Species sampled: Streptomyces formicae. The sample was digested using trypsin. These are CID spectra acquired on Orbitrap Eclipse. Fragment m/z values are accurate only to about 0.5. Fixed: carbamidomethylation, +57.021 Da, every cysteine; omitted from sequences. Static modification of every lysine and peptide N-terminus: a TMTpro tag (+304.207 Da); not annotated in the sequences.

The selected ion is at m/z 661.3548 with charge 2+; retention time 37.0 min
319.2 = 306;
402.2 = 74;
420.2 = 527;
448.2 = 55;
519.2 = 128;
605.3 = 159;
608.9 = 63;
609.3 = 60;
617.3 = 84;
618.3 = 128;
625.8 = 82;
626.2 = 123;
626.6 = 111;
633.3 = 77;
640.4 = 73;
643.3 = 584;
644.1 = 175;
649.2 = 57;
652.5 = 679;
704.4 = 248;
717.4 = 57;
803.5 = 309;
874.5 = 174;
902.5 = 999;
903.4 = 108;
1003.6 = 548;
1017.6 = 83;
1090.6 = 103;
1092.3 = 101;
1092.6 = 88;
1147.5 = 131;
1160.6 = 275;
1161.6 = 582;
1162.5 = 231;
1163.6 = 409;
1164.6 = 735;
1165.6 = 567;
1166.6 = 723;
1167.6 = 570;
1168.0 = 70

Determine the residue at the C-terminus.
Arginine, written R.

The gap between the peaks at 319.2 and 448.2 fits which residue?
The gap is 129.0, which matches glutamate (E), residue mass 129.0.

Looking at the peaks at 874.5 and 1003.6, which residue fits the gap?
The gap comes to 129.1. The residue that fits is glutamate (E), residue mass 129.0.

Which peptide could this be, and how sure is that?
DGQVVAESGR
Confidence in the match: 99%

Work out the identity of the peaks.
y3+ at 319.2, y4+ at 448.2, y5+ at 519.2, y6+ at 618.3, y7+ at 717.4, y9+ at 902.5, b1+ at 420.2, b3+ at 605.3, b4+ at 704.4, b5+ at 803.5, b6+ at 874.5, b7+ at 1003.6, b8+ at 1090.6, b9+ at 1147.5, precursor-H2O++ at 652.5, y9+ iso1 at 903.4

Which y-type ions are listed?
y3, y4, y5, y6, y7 and y9.

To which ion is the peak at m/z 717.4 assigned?
m/z 717.4 is y7+: the last 7 residues (VVAESGR), charge 1+.

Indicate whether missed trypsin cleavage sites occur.
No site was missed.